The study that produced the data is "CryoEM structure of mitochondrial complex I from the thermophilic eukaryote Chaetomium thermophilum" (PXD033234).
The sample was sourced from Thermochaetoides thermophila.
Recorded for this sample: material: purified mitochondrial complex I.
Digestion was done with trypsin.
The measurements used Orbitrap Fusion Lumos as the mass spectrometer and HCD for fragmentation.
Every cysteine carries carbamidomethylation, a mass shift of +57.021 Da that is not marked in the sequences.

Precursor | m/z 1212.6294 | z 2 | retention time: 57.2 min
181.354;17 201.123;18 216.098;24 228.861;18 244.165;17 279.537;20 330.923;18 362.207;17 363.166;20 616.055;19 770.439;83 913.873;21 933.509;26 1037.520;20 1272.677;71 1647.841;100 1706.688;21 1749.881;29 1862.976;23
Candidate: SLSQFLTPFMPLEYPLQTSPK
Conf.: highly likely
Calculated mass: 2423.2447 Da; Matched intensity: 65%; Backbone bonds with an ion: 6 of 20; Protein: Cholesterol oxidase (CTHT_0027980, G0S7F7); Position in protein: 953-973; Residues whose order the peaks leave open: S1-L2, S3-T7, P8-M10, P11-E13, P15-S19, P20-K21
Explained peaks:
y14+	1647.84
y7+	770.44
y11+	1272.68
y8+	933.51
int(SQ)	216.10
int(SQF)	363.17
b2+	201.12
int(FLT)	362.21
y2+	244.17